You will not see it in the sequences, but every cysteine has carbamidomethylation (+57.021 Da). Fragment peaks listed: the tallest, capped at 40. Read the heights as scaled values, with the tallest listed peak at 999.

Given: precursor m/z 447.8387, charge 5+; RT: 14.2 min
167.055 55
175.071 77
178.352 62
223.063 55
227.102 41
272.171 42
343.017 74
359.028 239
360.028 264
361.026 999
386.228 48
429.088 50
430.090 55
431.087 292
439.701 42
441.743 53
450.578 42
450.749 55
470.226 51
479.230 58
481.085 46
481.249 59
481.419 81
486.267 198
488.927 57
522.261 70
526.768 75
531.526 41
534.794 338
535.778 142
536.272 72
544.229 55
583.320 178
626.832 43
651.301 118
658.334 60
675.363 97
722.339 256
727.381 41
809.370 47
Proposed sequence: IPETTDTKPSPPAEDKQKPR (fairly confident)
Theoretical neutral mass: 2234.1543 Da; Protein: Dihydrolipoyllysine-residue succinyltransferase component of 2-oxoglutarate dehydrogenase complex 2, mitochondrial (At4g26910, Q8H107); Location: 182-201; Taxon: Arabidopsis thaliana
Matched peaks:
272.171 → y2
386.228 → y6++
441.743 → y7-H2O++
450.578 → y12+++
450.749 → y7++
486.267 → y8++
526.768 → b10-H2O++
534.794 → y9++
535.778 → b10++
544.229 → internal PETTD
583.320 → y10++
626.832 → y11++
675.363 → y12++

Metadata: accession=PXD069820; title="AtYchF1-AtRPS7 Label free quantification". Taxon: Arabidopsis thaliana. Conditions of this sample: material: whole seedlings; time: 11 days old. The peptides come from proteins digested with trypsin. Instrument used: Orbitrap Fusion Lumos. Fragmentation used: HCD.